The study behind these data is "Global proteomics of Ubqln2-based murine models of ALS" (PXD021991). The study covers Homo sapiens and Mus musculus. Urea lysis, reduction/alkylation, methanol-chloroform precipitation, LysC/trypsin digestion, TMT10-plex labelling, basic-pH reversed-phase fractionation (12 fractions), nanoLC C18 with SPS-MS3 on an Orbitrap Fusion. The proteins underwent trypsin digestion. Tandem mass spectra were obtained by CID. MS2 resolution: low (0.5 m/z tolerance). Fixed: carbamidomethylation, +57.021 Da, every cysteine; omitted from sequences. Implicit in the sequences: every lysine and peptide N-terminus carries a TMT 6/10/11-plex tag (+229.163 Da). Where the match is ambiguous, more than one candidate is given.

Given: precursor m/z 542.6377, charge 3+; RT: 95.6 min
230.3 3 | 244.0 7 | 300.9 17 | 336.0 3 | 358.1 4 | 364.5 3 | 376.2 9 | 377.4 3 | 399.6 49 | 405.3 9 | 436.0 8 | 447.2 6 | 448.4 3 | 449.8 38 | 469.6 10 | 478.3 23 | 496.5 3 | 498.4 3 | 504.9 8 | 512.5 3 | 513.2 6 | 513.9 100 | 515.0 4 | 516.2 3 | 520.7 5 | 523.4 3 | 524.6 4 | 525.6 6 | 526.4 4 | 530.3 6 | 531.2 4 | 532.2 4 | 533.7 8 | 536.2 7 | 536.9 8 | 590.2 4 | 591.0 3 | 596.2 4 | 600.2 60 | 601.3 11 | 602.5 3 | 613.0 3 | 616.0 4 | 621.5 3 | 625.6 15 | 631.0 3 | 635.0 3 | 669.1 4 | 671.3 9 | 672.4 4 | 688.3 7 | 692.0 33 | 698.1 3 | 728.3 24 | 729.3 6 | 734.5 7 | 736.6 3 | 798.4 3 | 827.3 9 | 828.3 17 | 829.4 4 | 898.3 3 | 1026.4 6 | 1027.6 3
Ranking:
1) QSWGPLGAPTQVR	0.99
Mods: only the fixed ones
Chemical formula: C70[13C]4H117N20[15N]O20
Calculated mass: 1624.8888 Da
Share of listed intensity explained: 53%
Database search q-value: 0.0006
Organism: Mus musculus
Precursor neutral mass: 1624.891 Da
Order taken from the database: S2-W3, P5-L6, P9-R13
Fragment annotation: y5 (600.2); y5 2+ (300.9); y7 (728.3); y10 2+ (498.4); y12 2+ (635.0); b1 (358.1); b4 (688.3); b6 (898.3); b6 2+ (449.8); b7 2+ (478.3); b8 (1026.4); b8 2+ (513.9); b8-H2O 2+ (504.9); y9 2+ or b7-H2O 2+ (469.6); y6 or b4-NH3 (671.3); p-H2O 3+ (536.9); y5 isotope (601.3); y7 isotope (729.3)